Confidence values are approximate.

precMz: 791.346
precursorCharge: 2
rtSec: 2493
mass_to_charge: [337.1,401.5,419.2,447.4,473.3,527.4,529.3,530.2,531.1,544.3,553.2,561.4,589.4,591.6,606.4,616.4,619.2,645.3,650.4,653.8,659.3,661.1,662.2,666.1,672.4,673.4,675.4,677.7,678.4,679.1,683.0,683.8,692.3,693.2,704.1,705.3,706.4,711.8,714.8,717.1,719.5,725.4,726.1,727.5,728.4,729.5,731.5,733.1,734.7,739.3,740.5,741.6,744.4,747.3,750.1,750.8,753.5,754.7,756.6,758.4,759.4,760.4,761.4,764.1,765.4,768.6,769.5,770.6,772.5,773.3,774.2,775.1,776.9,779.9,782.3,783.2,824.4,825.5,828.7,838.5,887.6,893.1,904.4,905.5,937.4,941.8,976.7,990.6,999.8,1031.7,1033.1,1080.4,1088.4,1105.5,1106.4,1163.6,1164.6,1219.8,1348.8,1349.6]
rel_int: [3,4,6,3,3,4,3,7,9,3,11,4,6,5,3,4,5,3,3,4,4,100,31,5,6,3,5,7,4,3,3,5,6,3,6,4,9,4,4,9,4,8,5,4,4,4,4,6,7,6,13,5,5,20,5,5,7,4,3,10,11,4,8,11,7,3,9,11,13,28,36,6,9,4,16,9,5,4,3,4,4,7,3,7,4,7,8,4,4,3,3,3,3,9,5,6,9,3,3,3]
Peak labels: y5 at 606.4 | y7 at 824.4 | y11 at 1163.6 | b4 at 419.2 | b8 at 758.4 | b9 at 905.5 | b11 at 1105.5 | y6-H2O at 659.3 | b8-H2O at 740.5 | precursor-H2O^2+ at 782.3 | b8-H2O 13C at 741.6
First choice: AM[+15.9949]LSGPGQFAENETN
Posterior probability: 0.85
Also possible: none in contention
Modifications: oxidation on M2
Taxon: Mus musculus
Measured neutral mass: 1580.677 Da
Cleavage: one end was not made by the enzyme
Order not shown by the fragments: A1-S4, G5-Q8, N12-N15

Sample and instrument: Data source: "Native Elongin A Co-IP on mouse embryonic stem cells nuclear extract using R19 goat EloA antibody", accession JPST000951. The specimen is from Mus musculus. Co-immunoprecipitation mass spectrometry was used to identify proteins associated with native Elongin A in mouse embryonic stem cell nuclear extract. Pull-downs with an anti-Elongin A antibody from wild-type cells were compared with the same pull-down from Elongin A null cells as a negative control, and each pull-down was cut into 5 gel sections. Experimental condition: strain: embryonic stem cells; material: nuclear extract; genotype: wild type; treatment: anti-Elongin A antibody pull-down; extract: co-immunoprecipitation, in-gel trypsin digest. The peptides come from proteins digested with trypsin. Run on LTQ Orbitrap Velos, fragmented with CID. Fragment masses are of low resolution, good to about 0.5 m/z.